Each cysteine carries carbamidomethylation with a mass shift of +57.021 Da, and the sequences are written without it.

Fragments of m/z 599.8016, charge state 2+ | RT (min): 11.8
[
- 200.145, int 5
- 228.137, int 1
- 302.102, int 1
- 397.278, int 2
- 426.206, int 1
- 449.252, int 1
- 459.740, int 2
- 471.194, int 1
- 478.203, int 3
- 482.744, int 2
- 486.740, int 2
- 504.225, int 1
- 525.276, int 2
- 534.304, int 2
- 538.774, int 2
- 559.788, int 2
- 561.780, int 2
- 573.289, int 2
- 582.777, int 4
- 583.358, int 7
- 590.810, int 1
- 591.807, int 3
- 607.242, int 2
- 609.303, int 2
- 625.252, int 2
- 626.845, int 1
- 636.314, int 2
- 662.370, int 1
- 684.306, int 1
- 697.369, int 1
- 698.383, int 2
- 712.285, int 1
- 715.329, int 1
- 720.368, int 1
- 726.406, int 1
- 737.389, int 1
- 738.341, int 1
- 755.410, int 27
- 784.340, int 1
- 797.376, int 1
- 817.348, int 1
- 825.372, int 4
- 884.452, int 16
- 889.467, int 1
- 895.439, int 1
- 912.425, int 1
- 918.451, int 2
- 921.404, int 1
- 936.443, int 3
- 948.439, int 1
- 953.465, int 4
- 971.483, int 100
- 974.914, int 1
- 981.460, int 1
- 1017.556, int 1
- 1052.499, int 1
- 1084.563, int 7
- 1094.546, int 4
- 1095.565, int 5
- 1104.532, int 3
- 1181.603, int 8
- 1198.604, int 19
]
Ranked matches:
#1 NLSEGDVSHLK (prob. 99%)
Molecular formula: C50H83N15O19
Calculated mass: 1197.5990 Da
Precursor error: -8.6 ppm
Bond coverage: 8 of 10
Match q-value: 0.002
Observed mass: 1197.589 Da
Order not shown by the fragments: S8-L10
Peak annotations: 971.483 y9; 755.410 y7; 1198.604 precursor; 884.452 y8; 583.358 y5; 1084.563 y10; 953.465 y9-H2O; 698.383 y6; 737.389 y7-H2O; 590.810 precursor-H2O^2+; 302.102 EGD internal; 228.137 b2; 426.206 b4-H2O; 1052.499 b10; 921.404 b9-H2O; 715.329 b7; 784.340 b8-H2O

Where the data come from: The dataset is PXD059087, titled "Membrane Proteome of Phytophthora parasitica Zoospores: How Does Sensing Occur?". Sample source (organism): Phytophthora nicotianae. Experimental condition: material: zoospore cell body membrane fraction; time: zoospore stage; medium: V8 liquid medium, then 2% water agar for 7 days, zoospores released in water; extract: membrane-enriched (Mem-PER), SDS-PAGE gel band in-gel tryptic digest. Proteolysis was carried out with trypsin. The data come from timsTOF Pro.